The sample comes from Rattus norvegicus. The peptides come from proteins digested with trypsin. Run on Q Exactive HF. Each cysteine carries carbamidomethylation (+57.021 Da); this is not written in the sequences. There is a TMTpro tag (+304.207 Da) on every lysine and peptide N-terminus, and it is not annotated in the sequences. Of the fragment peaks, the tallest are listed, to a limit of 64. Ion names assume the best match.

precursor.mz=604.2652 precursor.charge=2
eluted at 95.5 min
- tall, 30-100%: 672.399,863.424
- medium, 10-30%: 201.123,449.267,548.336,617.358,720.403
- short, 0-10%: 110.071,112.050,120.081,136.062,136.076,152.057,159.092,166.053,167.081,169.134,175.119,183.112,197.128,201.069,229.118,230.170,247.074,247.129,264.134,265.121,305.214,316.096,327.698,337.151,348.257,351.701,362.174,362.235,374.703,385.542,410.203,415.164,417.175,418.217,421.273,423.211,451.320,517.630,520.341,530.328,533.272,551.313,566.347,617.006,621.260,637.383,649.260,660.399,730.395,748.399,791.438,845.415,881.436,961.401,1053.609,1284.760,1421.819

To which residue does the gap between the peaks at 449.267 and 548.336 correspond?
A gap of 99.069 fits valine (V), residue mass 99.068.

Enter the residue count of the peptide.
Peptide length = 8 residues.

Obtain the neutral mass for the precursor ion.
Evaluating 2 × (m/z − 1.00728) gives 1206.516 Da.

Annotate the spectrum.
b6-H3PO4 (863.424), b2 (449.267), b3 (548.336), b4-H3PO4 (617.358), y2 (247.129), b1 (362.235), b5-H3PO4 (748.399), cleaved tag (305.214), b6 (961.401), y2-H2O (229.118), a3 (520.341), a2 (421.273), b3-H2O (530.328)

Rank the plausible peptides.
GSVS(+79.97)MDLD
How sure: high